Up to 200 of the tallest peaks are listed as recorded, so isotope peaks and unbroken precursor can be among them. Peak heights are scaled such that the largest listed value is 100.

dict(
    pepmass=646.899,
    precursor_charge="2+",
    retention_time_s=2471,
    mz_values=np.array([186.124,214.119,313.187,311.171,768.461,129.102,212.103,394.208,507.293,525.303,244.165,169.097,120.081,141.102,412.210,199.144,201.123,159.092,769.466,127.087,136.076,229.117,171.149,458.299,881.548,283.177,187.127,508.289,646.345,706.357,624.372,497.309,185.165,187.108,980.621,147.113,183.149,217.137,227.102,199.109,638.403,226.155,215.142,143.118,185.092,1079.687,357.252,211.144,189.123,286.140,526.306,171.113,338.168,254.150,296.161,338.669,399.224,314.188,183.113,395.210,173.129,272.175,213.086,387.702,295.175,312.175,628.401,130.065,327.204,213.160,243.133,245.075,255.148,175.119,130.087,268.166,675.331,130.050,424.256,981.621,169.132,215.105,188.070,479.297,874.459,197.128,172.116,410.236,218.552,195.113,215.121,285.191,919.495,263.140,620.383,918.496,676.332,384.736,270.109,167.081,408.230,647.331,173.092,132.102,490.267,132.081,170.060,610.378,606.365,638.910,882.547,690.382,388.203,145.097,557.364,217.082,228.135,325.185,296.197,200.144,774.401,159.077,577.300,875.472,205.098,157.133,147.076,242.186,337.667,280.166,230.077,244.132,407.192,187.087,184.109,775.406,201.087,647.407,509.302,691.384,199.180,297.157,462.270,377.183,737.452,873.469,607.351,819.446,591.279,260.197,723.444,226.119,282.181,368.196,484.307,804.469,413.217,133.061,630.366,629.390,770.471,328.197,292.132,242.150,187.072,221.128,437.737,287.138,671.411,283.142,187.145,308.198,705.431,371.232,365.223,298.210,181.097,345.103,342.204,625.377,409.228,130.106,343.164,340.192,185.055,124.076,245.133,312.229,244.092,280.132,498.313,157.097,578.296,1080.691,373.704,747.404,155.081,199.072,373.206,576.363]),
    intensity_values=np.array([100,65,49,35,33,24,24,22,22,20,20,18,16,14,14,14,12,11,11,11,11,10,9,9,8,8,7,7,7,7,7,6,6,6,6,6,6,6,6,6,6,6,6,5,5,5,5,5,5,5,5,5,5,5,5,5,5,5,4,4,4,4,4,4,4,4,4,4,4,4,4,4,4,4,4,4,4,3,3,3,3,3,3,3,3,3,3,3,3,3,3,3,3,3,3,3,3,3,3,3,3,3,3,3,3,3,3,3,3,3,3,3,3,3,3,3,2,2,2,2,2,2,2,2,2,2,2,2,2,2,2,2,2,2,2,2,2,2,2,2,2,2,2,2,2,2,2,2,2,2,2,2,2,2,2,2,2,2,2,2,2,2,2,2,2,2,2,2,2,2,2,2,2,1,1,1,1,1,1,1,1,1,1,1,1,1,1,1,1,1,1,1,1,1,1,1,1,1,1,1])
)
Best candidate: NVVVIPNVTLPK, firm, 99%
Molecular formula: C60H105N15O16
Intensity explained: 42%
Cleavages seen: 10 of 11
Order taken from the database: N1-V2
Matched peaks: 147.113 = y1 | 244.165 = y2 | 357.252 = y3 | 458.299 = y4 | 557.364 = y5 | 671.411 = y6 | 768.461 = y7 | 384.736 = y7^2 | 881.548 = y8 | 980.621 = y9 | 1079.687 = y10 | 214.119 = b2 | 313.187 = b3 | 129.102 = y1-H2O | 130.087 = y1-NH3 | 226.155 = y2-H2O | 327.204 = y6-H2O^2 | 295.175 = b3-H2O | 296.161 = b3-NH3 | 186.124 = a2 | 285.191 = a3 | 298.210 = VVV internal | 311.171 = PNV internal | 312.229 = VVI internal | 325.185 = IPN internal | 424.256 = VIPN internal | 525.303 = PNVTL internal | 215.121 = b2 isotope | 312.175 = PNV internal isotope | 314.188 = b3 isotope | 526.306 = PNVTL internal isotope | 769.466 = y7 isotope | 770.471 = y7 2nd isotope | 882.547 = y8 isotope | 981.621 = y9 isotope | 1080.691 = y10 isotope

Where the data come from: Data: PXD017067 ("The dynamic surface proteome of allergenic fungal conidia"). The sample: organism: Alternaria alternata; material: resting conidia. Proteolytic enzyme: trypsin. MS instrument: Q Exactive.